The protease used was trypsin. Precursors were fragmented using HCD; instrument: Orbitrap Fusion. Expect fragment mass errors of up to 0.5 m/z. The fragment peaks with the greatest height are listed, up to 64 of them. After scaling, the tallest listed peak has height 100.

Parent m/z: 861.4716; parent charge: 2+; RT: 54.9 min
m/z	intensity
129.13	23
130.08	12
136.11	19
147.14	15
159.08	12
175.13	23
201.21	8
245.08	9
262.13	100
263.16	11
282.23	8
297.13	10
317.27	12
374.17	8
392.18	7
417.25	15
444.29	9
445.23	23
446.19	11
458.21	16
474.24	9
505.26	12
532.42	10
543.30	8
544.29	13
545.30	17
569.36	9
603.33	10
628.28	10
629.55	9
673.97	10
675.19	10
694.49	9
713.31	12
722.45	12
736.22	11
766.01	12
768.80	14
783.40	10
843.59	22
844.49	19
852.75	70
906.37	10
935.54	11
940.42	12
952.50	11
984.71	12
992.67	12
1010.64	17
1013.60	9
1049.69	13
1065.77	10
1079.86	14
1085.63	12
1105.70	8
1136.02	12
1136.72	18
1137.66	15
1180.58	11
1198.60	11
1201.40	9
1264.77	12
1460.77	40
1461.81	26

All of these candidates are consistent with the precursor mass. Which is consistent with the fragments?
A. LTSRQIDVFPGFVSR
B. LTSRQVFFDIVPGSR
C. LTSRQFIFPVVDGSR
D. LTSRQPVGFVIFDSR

Answer: D
For the b and y ions, the match counts are 6 for A, 8 for B, 6 for C and 12 for D.

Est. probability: 99%
Peak annotations: 175.13 y1; 262.13 y2; 940.42 y8; 1136.72 y10; 1264.77 y11; 458.21 b4; 392.18 b7(2+); 1085.63 b10; 543.30 b10(2+); 1198.60 b11; 1460.77 b13; 245.08 y2-NH3; 569.36 b5-NH3; 1180.58 b11-H2O; 852.75 precursor-H2O(2+); 1137.66 y10 13C; 1461.81 b13 13C